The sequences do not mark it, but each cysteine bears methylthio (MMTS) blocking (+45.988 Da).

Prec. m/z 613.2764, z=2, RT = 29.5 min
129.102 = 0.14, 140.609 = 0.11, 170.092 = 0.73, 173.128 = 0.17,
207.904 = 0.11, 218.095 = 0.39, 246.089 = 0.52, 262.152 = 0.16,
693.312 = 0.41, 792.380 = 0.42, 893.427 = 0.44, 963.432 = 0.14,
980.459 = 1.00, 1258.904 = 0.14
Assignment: NMSTVNSTESR
Estimated confidence: 0.99
PTMs: none
Error: -1.8 ppm
Share of listed intensity explained: 71%
Bond coverage: 5 of 10
From protein: Protein ERP2 (ERP2, P39704)
Position in protein: 170-180
Observed mass: 1224.538 Da
Order not fixed by the main ion series: N1-M2, N6-E9, S10-R11
Peak identities:
| m/z | ion |
|---|---|
| 262.152 | y2 |
| 693.312 | y6 |
| 792.380 | y7 |
| 893.427 | y8 |
| 980.459 | y9 |
| 246.089 | b2 |
| 963.432 | y9-NH3 |
| 218.095 | a2 |

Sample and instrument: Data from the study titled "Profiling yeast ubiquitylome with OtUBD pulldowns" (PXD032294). Sampled organism(s): Saccharomyces cerevisiae. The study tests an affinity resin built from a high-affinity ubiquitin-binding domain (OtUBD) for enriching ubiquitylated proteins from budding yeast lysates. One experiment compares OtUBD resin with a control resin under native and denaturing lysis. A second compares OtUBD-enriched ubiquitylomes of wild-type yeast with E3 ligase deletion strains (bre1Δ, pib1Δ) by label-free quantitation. Sample details: material: whole cell lysate, affinity pulldown eluate; medium: YPD; time: mid-exponential phase. The enzyme used for digestion was trypsin. Instrument of acquisition: Q Exactive.